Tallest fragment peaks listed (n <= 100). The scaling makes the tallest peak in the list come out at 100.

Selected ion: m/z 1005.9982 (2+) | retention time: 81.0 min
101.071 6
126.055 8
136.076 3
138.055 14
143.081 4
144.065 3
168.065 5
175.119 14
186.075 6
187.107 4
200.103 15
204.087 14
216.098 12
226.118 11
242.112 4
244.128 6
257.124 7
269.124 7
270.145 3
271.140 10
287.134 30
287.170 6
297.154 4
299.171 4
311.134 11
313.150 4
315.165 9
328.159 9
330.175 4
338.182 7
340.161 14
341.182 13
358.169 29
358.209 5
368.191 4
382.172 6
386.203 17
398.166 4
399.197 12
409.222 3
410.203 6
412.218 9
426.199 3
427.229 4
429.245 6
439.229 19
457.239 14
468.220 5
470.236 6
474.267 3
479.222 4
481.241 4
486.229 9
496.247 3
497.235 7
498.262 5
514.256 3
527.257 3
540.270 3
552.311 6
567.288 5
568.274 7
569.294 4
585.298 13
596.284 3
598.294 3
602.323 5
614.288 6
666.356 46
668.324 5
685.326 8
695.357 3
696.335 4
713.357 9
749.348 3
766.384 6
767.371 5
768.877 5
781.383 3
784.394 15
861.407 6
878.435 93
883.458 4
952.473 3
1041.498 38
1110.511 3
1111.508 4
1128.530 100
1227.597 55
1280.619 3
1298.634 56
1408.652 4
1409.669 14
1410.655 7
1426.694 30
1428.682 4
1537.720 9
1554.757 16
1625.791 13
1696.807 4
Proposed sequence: VSGAAAQQAVSYPDNLTYR (high, 99%)
Modifications: none
Chemical formula: C87H135N25O30
Calculated mass: 2009.9807 Da
Error: +0.6 ppm
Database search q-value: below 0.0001
Protein: Diacylglycerol O-acyltransferase 1 (Dgat1, Q9Z2A7)
Residues: 243-261
Protein's organism: Mus musculus
Precursor neutral mass: 2009.982 Da
Order not shown by the fragments: V1-S2
Peaks accounted for:
175.119	y1
338.182	y2
439.229	y3
552.311	y4
666.356	y5
781.383	y6
878.435	y7
1041.498	y8
1128.530	y9
1227.597	y10
1298.634	y11
1426.694	y12
1554.757	y13
1625.791	y14
187.107	b2
244.128	b3
315.165	b4
386.203	b5
457.239	b6
585.298	b7
713.357	b8
784.394	b9
883.458	b10
861.407	y7-NH3
1110.511	y9-H2O
1111.508	y9-NH3
1280.619	y11-H2O
1409.669	y12-NH3
1537.720	y13-NH3
768.877	y13-H2O++
226.118	b3-H2O
297.154	b4-H2O
368.191	b5-H2O
567.288	b7-H2O
568.274	b7-NH3
696.335	b8-NH3
766.384	b9-H2O
767.371	b9-NH3
287.170	a4
358.209	a5
429.245	a6
143.081	AA internal
200.103	AQ internal
216.098	SGA internal
257.124	QQ internal
271.140	AAQ internal
287.134	SGAA internal
299.171	QAV internal
328.159	AQQ internal
399.197	AAQQ internal
427.229	QQAV internal
101.071	immonium Q
136.076	immonium Y

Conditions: The sample under study is from Mus musculus. Recorded for this sample: genotype: wild type; material: intestine; extract: integral membrane fraction (carbonate-extracted); time: adult. The digest was prepared with trypsin.